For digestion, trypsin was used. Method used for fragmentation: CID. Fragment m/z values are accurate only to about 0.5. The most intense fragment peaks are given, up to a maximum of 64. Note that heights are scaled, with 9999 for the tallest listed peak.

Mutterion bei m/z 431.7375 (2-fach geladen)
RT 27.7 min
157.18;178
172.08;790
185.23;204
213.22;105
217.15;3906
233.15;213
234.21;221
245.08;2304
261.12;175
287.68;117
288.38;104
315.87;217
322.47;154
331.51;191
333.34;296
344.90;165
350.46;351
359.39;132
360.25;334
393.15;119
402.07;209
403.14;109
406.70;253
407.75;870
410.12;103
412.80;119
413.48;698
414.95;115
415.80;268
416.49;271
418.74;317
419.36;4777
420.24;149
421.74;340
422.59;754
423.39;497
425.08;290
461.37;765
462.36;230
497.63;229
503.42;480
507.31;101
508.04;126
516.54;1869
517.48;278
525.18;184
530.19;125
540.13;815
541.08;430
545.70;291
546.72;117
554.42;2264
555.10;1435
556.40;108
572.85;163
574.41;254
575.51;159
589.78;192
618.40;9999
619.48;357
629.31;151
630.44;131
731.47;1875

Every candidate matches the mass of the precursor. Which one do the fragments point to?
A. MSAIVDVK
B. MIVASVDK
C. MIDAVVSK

C, that is, MIDAVVSK. Count of matched b and y ions: 4 for A, 4 for B and 9 for C.

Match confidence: probable, 95%
Assignments: 618.40 y6, 245.08 b2, 731.47 y7, 503.42 y5, 619.48 y6 iso1, 360.25 b3, 333.34 y3, 234.21 y2